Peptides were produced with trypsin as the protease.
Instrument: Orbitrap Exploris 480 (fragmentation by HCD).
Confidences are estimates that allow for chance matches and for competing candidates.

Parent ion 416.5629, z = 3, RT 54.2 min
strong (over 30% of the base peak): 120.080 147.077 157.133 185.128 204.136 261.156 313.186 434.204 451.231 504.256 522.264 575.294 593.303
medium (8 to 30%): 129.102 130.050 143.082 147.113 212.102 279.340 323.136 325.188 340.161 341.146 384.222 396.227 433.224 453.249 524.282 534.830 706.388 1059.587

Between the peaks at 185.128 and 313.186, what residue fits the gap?
gap=128.058; residue=glutamine (Q); residue mass=128.059

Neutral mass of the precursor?
A neutral mass of 1246.667 Da follows from (m/z − 1.00728) × 3.

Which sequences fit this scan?
#1 ALQASALAAW[+3.9949]GGK [very likely, 90%]

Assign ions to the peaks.
129.102 [y1-H2O] | 143.082 [AA internal] | 147.113 [y1] | 157.133 [a2] | 185.128 [b2] | 204.136 [y2] | 261.156 [y3] | 313.186 [b3] | 384.222 [b4] | 434.204 [y4-NH3] | 451.231 [y4] | 453.249 [b5-H2O] | 522.264 [y5] | 524.282 [b6-H2O] | 593.303 [y6] | 706.388 [y7]

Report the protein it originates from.
Fructose-bisphosphate aldolase B (ALDOB, P05062), residues 305 to 317.

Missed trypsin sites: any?
Zero missed sites.

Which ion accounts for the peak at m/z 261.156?
At m/z 261.156 the ion is y3, which denotes the last 3 residues (GGK), charge 1+.

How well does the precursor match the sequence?
Error -0.1 ppm vs. calculated m/z 416.5629.